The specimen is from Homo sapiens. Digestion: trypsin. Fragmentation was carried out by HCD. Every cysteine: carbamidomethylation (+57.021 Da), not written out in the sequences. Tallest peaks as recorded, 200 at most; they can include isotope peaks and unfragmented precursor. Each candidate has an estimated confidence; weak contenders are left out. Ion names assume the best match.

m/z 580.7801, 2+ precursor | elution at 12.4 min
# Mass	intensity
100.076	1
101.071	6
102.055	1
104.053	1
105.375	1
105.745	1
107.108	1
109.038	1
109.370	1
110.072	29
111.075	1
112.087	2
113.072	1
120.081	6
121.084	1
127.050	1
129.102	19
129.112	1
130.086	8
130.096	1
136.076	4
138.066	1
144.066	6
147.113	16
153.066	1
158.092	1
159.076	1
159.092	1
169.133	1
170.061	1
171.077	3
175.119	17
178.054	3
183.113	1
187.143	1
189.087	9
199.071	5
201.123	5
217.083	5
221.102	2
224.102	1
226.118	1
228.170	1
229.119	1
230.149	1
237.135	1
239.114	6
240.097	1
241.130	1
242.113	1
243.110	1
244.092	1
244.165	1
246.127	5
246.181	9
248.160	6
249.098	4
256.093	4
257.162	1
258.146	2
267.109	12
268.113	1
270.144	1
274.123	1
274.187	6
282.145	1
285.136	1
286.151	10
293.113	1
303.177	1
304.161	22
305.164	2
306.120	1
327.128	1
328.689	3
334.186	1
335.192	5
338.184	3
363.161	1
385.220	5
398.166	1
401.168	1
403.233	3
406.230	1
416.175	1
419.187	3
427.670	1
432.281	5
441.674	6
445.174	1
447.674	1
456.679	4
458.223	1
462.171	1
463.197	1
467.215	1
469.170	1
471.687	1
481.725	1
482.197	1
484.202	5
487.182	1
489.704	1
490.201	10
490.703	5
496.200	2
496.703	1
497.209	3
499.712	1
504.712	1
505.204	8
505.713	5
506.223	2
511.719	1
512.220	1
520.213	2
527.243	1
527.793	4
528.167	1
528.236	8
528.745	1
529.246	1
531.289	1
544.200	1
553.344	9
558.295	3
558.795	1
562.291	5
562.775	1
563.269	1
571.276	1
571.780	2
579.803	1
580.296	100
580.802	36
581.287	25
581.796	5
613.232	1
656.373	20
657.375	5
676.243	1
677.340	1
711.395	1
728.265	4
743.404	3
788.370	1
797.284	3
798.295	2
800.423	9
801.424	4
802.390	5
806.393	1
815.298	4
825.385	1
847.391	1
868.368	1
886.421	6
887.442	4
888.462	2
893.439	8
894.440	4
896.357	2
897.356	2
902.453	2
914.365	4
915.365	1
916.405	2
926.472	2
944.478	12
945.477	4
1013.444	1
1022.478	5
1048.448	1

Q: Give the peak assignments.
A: 102.06: immonium E, 112.09: immonium R-NH3, 129.11: immonium R, 158.09: y1-NH3, 175.12: y1, 189.09: a2, 199.07: b2-H2O, 217.08: b2, 224.10: int GSP-H2O, 242.11: int GSP, 256.09: b3-H2O, 286.15: y2-H2O, 304.16: y2, 305.16: y2 13C, 328.69: y6²⁺, 385.22: y3-H2O, 403.23: y3, 487.18: b6-H2O, 571.78: p-H2O²⁺, 656.37: y6, 657.38: y6 13C, 743.40: y7, 800.42: y8, 801.42: y8 13C, 926.47: y10-H2O, 944.48: y10, 945.48: y10 13C

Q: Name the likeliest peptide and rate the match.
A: DTGSGSPGVVER
Estimated probability: 0.99